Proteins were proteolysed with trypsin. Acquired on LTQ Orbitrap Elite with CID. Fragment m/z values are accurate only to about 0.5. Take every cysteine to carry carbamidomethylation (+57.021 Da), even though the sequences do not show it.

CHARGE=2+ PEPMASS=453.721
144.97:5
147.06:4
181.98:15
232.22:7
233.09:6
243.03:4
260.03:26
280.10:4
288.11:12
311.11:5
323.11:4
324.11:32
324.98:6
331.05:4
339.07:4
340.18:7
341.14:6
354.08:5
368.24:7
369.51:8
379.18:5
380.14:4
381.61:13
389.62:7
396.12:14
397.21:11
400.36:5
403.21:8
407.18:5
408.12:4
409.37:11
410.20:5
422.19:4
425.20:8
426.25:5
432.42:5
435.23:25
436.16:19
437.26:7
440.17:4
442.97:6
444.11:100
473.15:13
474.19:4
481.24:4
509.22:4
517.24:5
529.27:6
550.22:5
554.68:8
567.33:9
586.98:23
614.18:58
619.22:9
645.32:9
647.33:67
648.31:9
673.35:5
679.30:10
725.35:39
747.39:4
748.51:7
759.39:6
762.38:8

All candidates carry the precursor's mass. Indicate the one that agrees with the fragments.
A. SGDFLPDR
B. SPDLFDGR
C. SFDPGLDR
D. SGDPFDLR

Answer: D
How many b and y ions does each candidate match? 8 for A, 2 for B, 2 for C and 11 for D.

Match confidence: almost certain, 99%
Fragment matches:
647.33: y5
324.11: y5²⁺
260.03: b3
381.61: y6²⁺
288.11: y2
619.22: b6
648.31: y5+i
762.38: y6
403.21: y3
550.22: y4
144.97: b2
339.07: b4-H2O